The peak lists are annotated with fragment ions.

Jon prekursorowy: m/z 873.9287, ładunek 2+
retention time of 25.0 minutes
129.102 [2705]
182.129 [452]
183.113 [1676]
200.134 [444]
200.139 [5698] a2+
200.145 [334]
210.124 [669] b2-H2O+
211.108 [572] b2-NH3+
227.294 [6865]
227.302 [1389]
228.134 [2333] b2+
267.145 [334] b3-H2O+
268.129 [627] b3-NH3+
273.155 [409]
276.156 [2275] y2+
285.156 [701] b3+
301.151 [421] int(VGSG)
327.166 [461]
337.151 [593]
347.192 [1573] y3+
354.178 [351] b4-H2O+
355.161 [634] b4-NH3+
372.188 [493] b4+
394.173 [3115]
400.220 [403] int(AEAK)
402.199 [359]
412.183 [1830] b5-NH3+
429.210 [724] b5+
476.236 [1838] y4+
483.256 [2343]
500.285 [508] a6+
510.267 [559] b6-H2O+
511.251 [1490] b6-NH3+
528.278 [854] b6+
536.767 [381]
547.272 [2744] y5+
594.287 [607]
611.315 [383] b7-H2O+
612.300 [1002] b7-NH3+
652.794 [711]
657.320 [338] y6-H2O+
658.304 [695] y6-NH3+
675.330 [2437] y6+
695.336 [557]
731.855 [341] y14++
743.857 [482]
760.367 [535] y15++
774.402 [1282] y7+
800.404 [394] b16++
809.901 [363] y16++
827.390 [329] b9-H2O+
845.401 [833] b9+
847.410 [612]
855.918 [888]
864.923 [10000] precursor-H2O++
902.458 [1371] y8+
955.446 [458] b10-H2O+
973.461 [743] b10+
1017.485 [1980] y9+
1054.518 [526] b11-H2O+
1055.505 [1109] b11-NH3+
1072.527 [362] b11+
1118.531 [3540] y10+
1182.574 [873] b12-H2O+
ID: QVGSGVTTDQVQAEAKE [secure, 99%]
Mods: none
Formula: C71H119N21O30
Mass error: -0.2 ppm
Share of listed intensity explained: 69%
Measured neutral mass: 1745.843 Da
Cleavage: one end was not made by the enzyme
Residues whose order the peaks leave open: none

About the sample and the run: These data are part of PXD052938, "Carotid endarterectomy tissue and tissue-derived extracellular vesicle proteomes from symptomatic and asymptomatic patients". This sample is of Homo sapiens origin. Protein digestion was performed with trypsin. Instrument = Orbitrap Exploris 480; fragmentation = HCD.